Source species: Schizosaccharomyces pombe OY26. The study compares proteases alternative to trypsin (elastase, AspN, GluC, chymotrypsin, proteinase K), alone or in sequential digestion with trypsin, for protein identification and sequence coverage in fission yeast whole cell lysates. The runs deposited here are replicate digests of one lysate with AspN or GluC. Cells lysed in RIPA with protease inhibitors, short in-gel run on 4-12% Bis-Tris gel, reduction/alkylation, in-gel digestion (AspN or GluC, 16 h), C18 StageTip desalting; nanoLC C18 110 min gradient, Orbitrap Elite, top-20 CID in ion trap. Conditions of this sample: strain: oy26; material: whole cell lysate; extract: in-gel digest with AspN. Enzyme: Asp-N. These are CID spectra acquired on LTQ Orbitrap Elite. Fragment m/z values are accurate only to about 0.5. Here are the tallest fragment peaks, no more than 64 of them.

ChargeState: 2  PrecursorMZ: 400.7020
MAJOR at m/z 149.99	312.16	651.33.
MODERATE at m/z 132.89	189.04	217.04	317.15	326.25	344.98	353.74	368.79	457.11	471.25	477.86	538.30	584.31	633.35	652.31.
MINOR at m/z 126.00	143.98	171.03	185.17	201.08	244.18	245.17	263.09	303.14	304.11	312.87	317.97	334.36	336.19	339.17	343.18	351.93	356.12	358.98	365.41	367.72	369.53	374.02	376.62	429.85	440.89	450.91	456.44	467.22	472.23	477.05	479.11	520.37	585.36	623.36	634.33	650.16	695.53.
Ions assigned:
149.99  y1
263.09  y2
471.25  y4
584.31  y5
343.18  y6^2
217.04  b2
467.22  b4
538.30  b5
651.33  b6
326.25  b6^2
312.16  b3-H2O
633.35  b6-H2O
189.04  a2
623.36  a6
472.23  y4 iso1
585.36  y5 iso1
652.31  b6 iso1
Best candidate: DTIHALM - 99%
Calculated monoisotopic mass: 799.3898 Da
Precursor error: -0.5 ppm
Matched intensity: 70%
Backbone bonds with an ion: 6 of 6
Protein match: Uncharacterized helicase C694.02 (SPAC694.02, Q9P7T8)
Protein positions: 1351-1357
Observed mass: 799.389 Da
Order taken from the database: none